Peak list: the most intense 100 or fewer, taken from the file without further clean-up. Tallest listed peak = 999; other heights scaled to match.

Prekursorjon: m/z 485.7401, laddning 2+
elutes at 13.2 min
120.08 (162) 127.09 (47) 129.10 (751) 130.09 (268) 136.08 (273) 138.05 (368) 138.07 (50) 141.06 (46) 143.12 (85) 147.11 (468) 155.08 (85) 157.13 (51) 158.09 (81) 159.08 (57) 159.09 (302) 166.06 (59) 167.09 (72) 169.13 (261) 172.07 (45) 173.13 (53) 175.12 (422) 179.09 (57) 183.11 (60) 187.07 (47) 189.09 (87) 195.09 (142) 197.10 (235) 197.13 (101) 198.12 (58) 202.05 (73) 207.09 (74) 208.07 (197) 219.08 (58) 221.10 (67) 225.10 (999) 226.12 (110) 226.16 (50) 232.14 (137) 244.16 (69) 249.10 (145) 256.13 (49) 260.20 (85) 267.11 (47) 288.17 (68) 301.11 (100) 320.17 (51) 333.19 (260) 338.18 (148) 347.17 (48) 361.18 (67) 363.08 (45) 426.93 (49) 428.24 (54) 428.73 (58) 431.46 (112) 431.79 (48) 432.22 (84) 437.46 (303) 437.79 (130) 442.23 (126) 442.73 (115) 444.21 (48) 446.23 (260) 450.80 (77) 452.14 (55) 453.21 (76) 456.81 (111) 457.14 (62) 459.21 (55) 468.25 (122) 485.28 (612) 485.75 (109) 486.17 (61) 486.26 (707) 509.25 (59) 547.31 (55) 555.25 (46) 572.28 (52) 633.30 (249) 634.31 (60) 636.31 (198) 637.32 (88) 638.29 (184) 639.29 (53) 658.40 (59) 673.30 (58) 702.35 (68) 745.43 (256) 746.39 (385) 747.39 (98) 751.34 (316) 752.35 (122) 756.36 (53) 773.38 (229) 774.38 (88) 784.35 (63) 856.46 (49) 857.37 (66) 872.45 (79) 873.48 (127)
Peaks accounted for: 147.11: y1, 333.19: y2, 633.30: y5, 746.39: y6, 442.23: y7++, 225.10: b2, 338.18: b3, 509.25: b5, 638.29: b6, 129.10: y1-H2O, 130.09: y1-NH3, 207.09: b2-H2O, 320.17: b3-H2O, 197.10: a2, 301.11: internal GNE, 159.09: immonium W, 442.73: y7++ isotope, 634.31: y5 isotope, 639.29: b6 isotope, 747.39: y6 isotope
Top hit: SHLGNEWK, 99%
Modifications: none
Elemental formula: C43H63N13O13
Calculated monoisotopic mass: 969.4668 Da
Mass error: -1.2 ppm
Bonds covered: 6 of 7
Species: Arabidopsis thaliana
Precursor neutral mass: 969.466 Da
Order not fixed by the main ion series: G4-N5

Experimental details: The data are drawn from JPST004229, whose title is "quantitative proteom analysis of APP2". Taxonomy: Arabidopsis thaliana. The enzyme used for digestion was trypsin. Run on Orbitrap Exploris 480, fragmented with HCD.